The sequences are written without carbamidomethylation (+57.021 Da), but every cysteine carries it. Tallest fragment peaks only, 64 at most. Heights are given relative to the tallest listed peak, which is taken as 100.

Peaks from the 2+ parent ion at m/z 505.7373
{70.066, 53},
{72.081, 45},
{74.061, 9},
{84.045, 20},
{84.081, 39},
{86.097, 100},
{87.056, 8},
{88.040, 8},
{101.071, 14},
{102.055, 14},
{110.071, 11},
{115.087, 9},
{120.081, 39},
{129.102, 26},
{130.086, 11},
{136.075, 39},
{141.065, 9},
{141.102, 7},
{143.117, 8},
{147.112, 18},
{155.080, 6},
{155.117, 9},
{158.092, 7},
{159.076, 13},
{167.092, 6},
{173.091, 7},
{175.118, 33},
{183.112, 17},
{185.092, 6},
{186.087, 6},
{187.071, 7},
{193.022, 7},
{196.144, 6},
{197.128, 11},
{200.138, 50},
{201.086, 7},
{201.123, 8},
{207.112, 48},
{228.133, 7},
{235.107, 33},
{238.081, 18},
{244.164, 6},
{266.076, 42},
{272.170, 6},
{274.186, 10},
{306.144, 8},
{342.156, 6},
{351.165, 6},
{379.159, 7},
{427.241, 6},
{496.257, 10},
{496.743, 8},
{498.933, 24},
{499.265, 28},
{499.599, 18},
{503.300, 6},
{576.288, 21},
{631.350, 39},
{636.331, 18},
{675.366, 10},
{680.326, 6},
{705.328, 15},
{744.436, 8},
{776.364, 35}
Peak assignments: immonium E-H2O = 84.05, immonium E = 102.06, immonium Y = 136.08, y1-NH3 = 158.09, y1 = 175.12, a2 = 207.11, b2 = 235.11, b3 = 306.14, y5 = 576.29, y6 = 705.33, y7 = 776.36
Possible peptides:
1) AYAEAWSGR (high, 98%)
Modifications: none
Elemental formula: C45H63N13O14
Calculated mass: 1009.4617 Da
Backbone bonds with an ion: 4 of 8
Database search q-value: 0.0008
Measured neutral mass: 1009.460 Da
Stretches of unproven order: A1-Y2, A5-G8

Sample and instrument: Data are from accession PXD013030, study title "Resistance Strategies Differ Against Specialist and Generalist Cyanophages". Sample details: organism: Synechococcus; treatment: cyanophage infection. The digestion used trypsin. Fragmentation by HCD; spectra measured on Q Exactive.